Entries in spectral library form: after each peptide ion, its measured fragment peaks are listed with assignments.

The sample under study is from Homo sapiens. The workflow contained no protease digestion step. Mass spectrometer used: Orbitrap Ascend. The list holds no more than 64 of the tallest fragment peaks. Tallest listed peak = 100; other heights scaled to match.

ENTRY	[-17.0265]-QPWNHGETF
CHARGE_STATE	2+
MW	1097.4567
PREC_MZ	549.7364
peak	m/z (Th)	abundance	Annotation
1	120.081	100	imm. F
2	129.102	7
3	132.102	10
4	133.086	13
5	135.034	7
6	136.076	37
7	159.092	13	imm. W
8	166.086	70	y1
9	188.071	5
10	201.124	5
11	207.113	12
12	209.092	5	b2
13	223.108	18
14	231.099	6
15	231.113	12
16	235.144	17
17	241.083	5
18	243.135	10
19	248.035	11
20	249.124	7	y2-H2O
21	253.119	9
22	253.228	7
23	259.093	7
24	267.134	13	y2
25	277.118	21
26	287.149	5
27	288.120	6	internal-GET
28	292.061	12
29	299.171	7
30	336.087	12
31	365.154	5
32	377.182	15
33	380.115	6
34	395.171	5	b3
35	499.230	16
36	531.727	5
37	559.252	10
38	576.279	17
39	577.349	5
40	646.276	13	b5
41	703.295	12	b6
42	717.311	7
43	727.458	6
44	790.325	6
45	805.383	6
46	832.339	47	b7
47	837.430	49
48	839.429	7
49	846.474	5
50	848.394	7
51	854.310	13
52	861.431	8
53	899.425	8
54	905.461	13
55	915.380	8	b8-H2O
56	922.418	21
57	933.387	13	b8
58	949.492	8
59	966.441	7
60	968.474	9
61	993.530	5
62	1000.495	22
63	1097.520	76
64	1097.617	20
Estimated confidence: 99%

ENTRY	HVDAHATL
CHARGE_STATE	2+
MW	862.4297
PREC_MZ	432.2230
peak	m/z (Th)	abundance	Annotation
1	110.071	39	imm. H
2	129.102	4
3	132.102	5	y1
4	133.086	2
5	136.076	3
6	145.097	3	internal-AT-CO
7	159.029	2
8	164.119	3
9	173.092	3	internal-AT
10	187.144	2
11	202.109	2
12	209.104	5	internal-AH
13	209.140	16	a2
14	219.134	3
15	233.150	12	y2
16	237.135	11	b2
17	243.134	4
18	280.141	2	internal-AHA
19	286.176	2	y3-H2O
20	302.154	2
21	308.704	2
22	324.130	7	internal-DAH
23	334.151	4	b3-H2O
24	352.162	6	b3
25	352.679	2
26	395.168	4	internal-DAHA
27	395.205	4	a4
28	396.245	2
29	397.171	4
30	416.038	2
31	423.195	22	b4
32	423.719	5
33	451.195	2
34	494.235	3
35	496.218	4
36	515.246	2
37	522.232	2
38	532.264	45	a5
39	545.325	3
40	560.258	100	b5
41	584.267	2
42	595.285	2
43	603.301	4	a6
44	609.302	4	y6-H2O
45	616.400	2
46	627.312	5	y6
47	631.296	41	b6
48	644.393	8
49	686.338	11
50	687.025	5
51	688.310	4
52	704.448	2
53	708.362	3	y7-H2O
54	714.325	24	b7-H2O
55	723.047	3
56	726.379	4	y7
57	731.324	4
58	732.324	36
59	749.439	7
60	750.355	6
61	827.426	2
62	844.509	4
63	862.519	25
64	863.440	26	precursor
Estimated confidence: 99%

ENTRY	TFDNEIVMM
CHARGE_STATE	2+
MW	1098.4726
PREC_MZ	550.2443
peak	m/z (Th)	abundance	Annotation
1	120.081	100	imm. F
2	132.102	10
3	133.032	30
4	136.076	31
5	150.058	52	y1
6	155.070	8
7	166.086	74
8	177.112	9
9	182.082	10
10	184.073	9
11	188.071	19
12	203.122	15
13	221.128	22	a2
14	223.108	35
15	233.096	8
16	239.150	10
17	244.093	13
18	245.186	26
19	256.130	8
20	265.155	57
21	281.099	65	y2
22	302.150	11
23	343.163	8
24	357.177	11	internal-NEI
25	359.120	15	internal-DNE
26	371.157	22
27	373.238	20
28	391.248	22
29	409.257	17
30	454.192	10
31	458.188	13
32	472.204	13	internal-DNEI
33	478.193	9	b4
34	506.188	9	internal-FDNE
35	532.265	12
36	541.225	9
37	559.239	9
38	589.225	16	b5-H2O
39	590.213	16	b5-NH3
40	607.234	38	b5
41	657.290	10
42	671.298	11
43	675.300	9
44	685.284	19
45	694.305	12
46	702.313	10	b6-H2O
47	703.288	19	b6-NH3
48	720.322	14	b6
49	722.299	51
50	724.327	19
51	725.311	17
52	742.338	52
53	774.363	10
54	801.377	13	b7-H2O
55	802.364	8	b7-NH3
56	817.375	17
57	819.390	9	b7
58	821.351	9
59	835.382	38
60	837.417	15
61	854.314	25
62	855.427	19
63	934.443	9
64	967.407	8
Estimated confidence: 99%

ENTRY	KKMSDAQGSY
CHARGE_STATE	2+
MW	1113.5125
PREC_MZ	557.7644
peak	m/z (Th)	abundance	Annotation
1	110.072	2
2	119.532	2
3	129.102	9
4	135.035	4
5	136.076	12	imm. Y
6	140.606	2
7	142.428	2
8	149.076	2
9	155.547	2
10	157.535	2
11	165.055	11
12	179.234	2
13	182.081	32	y1
14	199.282	2
15	200.103	2	internal-AQ
16	240.134	2
17	252.292	2
18	257.198	3	b2
19	269.114	13	y2
20	308.124	5	y3-H2O
21	326.135	4	y3
22	372.845	2
23	388.238	2	b3
24	423.710	3	b8²⁺
25	444.715	3
26	449.711	4
27	458.717	2	b9-NH3²⁺
28	475.100	2
29	475.272	2	b4
30	503.250	4
31	513.232	4
32	519.285	3
33	521.755	3
34	548.762	9	precursor-H2O²⁺
35	548.809	4
36	549.255	13	precursor-NH3²⁺
37	590.292	3	b5
38	661.335	7	b6
39	771.381	5	b7-H2O
40	772.370	4	b7-NH3
41	789.393	26	b7
42	802.404	4
43	846.415	14	b8
44	915.436	10	b9-H2O
45	933.451	37	b9
46	1114.511	100
Estimated confidence: 99%

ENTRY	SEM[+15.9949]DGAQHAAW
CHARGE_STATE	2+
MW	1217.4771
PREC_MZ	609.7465
peak	m/z (Th)	abundance	Annotation
1	110.071	10	imm. H
2	126.055	10
3	131.081	10
4	136.076	14
5	149.045	7
6	154.050	5
7	159.092	11	imm. W
8	171.077	8
9	182.082	11
10	188.071	85
11	189.087	37	a2
12	199.072	8	b2-H2O
13	205.097	36	y1
14	209.104	7	internal-HA
15	217.082	28	b2
16	221.084	25
17	263.070	12	internal-M[+15.9949]D
18	276.135	19	y2
19	278.113	7
20	281.052	12
21	285.009	9
22	303.106	6
23	346.107	6	b3-H2O
24	355.070	93
25	364.117	12	b3
26	364.148	8
27	407.157	7
28	415.036	10
29	436.665	7	b8²⁺
30	440.182	9
31	458.184	6
32	461.168	5
33	465.220	11
34	469.207	5
35	469.708	7
36	472.181	6	b9²⁺
37	478.194	6
38	484.230	13	y4
39	493.700	7
40	507.701	6	b10²⁺
41	509.209	5
42	536.258	12
43	577.746	7	precursor-CH4SO²⁺
44	580.248	14
45	600.737	6	precursor-H2O²⁺
46	600.791	8
47	651.284	14
48	656.248	7
49	683.325	7	y6
50	727.282	11
51	734.322	8
52	740.348	32	y7
53	798.320	27
54	829.274	5
55	855.376	53	y8
56	872.321	10	b8
57	879.363	9	b9-CH4SO
58	909.348	5
59	938.410	10	y9-CH4SO
60	943.354	16	b9
61	950.392	33	b10-CH4SO
62	996.385	13	b10-H2O
63	1002.411	100	y9
64	1014.397	73	b10
Estimated confidence: 99%